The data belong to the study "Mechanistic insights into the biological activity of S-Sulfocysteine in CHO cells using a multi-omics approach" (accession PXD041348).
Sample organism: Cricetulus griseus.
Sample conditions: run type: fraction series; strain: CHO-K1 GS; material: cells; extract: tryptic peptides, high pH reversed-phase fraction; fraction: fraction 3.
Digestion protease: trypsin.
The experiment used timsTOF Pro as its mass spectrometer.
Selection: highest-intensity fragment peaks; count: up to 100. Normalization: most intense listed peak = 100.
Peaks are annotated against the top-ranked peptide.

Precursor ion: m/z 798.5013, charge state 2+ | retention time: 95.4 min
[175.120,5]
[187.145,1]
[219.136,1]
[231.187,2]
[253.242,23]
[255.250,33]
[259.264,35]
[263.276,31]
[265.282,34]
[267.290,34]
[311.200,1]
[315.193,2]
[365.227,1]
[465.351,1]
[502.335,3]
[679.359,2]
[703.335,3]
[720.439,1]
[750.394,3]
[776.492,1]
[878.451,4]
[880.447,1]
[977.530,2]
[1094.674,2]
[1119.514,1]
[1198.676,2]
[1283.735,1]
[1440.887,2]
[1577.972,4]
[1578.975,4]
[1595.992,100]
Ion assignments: 175.120 (y1) | 502.335 (y4) | 1094.674 (b4) | 1595.992 (prec)
Assignment: (+304.21)-K(+304.21)LEDLTLR - probable, 90%
Formula: C59[13C]14H128N14[15N]4O20 | Monoisotopic mass: 1594.9903 Da | Precursor error: -1.4 ppm | Neutral mass: 1594.988 Da | Order not shown by the fragments: K1-D4, L5-L7